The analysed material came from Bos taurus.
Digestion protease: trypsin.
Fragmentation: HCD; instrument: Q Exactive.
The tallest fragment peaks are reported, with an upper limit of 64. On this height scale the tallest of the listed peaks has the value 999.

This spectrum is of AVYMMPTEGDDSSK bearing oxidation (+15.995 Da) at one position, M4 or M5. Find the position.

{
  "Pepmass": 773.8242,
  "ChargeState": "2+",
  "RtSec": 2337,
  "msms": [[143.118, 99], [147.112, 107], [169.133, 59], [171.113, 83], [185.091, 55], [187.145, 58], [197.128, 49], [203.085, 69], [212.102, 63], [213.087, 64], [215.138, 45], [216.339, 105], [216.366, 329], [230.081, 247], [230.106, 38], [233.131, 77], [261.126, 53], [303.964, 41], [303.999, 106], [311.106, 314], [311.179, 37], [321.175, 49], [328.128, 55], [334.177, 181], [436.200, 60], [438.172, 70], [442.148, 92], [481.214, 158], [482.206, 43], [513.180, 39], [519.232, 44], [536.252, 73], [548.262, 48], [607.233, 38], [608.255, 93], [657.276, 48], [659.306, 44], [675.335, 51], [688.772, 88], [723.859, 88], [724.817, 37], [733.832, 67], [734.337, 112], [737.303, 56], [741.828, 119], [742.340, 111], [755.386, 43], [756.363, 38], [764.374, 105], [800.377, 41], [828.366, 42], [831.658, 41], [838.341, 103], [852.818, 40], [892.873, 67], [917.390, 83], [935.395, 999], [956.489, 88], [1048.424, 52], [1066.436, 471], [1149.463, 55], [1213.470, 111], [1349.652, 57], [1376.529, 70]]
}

ion(s): b4 at 481.214 and y10 at 1066.436 | fits: M4 | does not fit: M5. Modified at M4: AVYM[+15.9949]MPTEGDDSSK.

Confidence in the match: 0.99
Assignments: y9 = 935.40, y10 = 1066.44, int. YM[+15.9949] = 311.11, b3 = 334.18, b4 = 481.21, prec-CH4SO(2+) = 741.83, y11 = 1213.47, y1 = 147.11, y8 = 838.34, a2 = 143.12, y6 = 608.26, int. YM[+15.9949]M = 442.15, y12(2+) = 688.77, y9-H2O = 917.39, b2 = 171.11, y12 = 1376.53, y4 = 436.20, y7 = 737.30, y10-H2O = 1048.42, y3 = 321.18, y11(2+) = 607.23